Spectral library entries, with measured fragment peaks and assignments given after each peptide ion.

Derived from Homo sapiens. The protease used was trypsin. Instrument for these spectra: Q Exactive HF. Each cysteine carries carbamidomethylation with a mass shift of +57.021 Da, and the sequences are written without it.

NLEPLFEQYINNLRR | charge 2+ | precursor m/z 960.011
110.071 5
112.087 6 R-NH3 immonium
120.081 7 F immonium
129.102 4
131.086 4
136.075 3 Y immonium
155.118 3
175.119 39 y1
183.115 5
183.149 12 internal-PL-CO
200.139 46 a2
211.108 6 b2-NH3
211.144 11 internal-PL
228.134 46 b2
340.147 5 b3-NH3
357.177 21 b3
358.222 4
487.255 8 internal-EPLF
538.803 11 y8 2+
541.322 3 y4-NH3
615.314 4 internal-PLFEQ
655.366 9 y5-NH3
676.856 5 y10 2+
764.903 3
768.446 7 y6-NH3
773.414 19 y12-NH3 2+
781.927 85 y12 2+
782.427 100 y12 2+ iso1
837.446 4 y13-H2O 2+
837.939 7 y13-NH3 2+
846.450 12 y13 2+
902.994 4 y14 2+
903.492 6 y14 2+ iso1
907.985 3
908.486 5
931.510 10 y7-NH3
942.992 6
948.540 4 y7
951.011 5 precursor-H2O 2+
951.500 51 precursor-NH3 2+
952.000 69 precursor-NH3 2+ iso1
1059.575 11 y8-NH3
1076.596 6 y8
1188.613 13 y9-NH3
1205.641 5 y9
1335.683 13 y10-NH3
1352.707 5 y10
1388.731 6
1406.751 7
1407.747 7
1448.776 4 y11-NH3
1502.821 3
1503.794 4
1545.818 24 y12-NH3
1546.819 26 y12-NH3 iso1
1562.847 14 y12
1563.847 17 y12 iso1
1674.873 4 y13-NH3
1675.831 4
1744.926 6
1745.903 10
1746.868 4
1762.930 6
1763.913 8
Reliability: 0.99

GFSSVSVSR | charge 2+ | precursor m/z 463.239
110.071 7
112.087 9 R-NH3 immonium
115.087 3
120.081 88 F immonium
129.066 3
129.102 47
136.076 7
147.077 5 internal-SS-CO
157.061 4 internal-SS-H2O
158.093 6 y1-NH3
159.113 8 internal-SV-CO
175.072 4 internal-SS
175.119 38 y1
177.102 100 a2
187.108 6 internal-SV
197.165 12
205.097 24 b2
213.087 3
215.139 14
224.176 3
231.098 6
241.082 7
243.134 13
245.125 10 y2-NH3
256.130 6
259.092 8
260.145 17
262.151 6 y2
274.118 4 b3-H2O
292.129 3 b3
343.146 4
361.158 3
361.220 7 y3
370.124 4
372.176 4
381.208 14
388.135 4
431.230 3 y4-NH3
436.725 3
445.729 12
448.252 49 y4
458.234 5
501.249 7
502.256 15
510.251 21
519.282 7
547.321 22 y5
565.767 15
574.772 51
613.290 5
616.348 3 y6-H2O
622.305 3
631.313 83
632.307 4
634.353 27 y6
636.303 5
648.325 5
685.365 6
703.375 6 y7-H2O
721.385 59 y7
731.368 4
744.386 9
761.405 3
873.426 6
Reliability: 0.99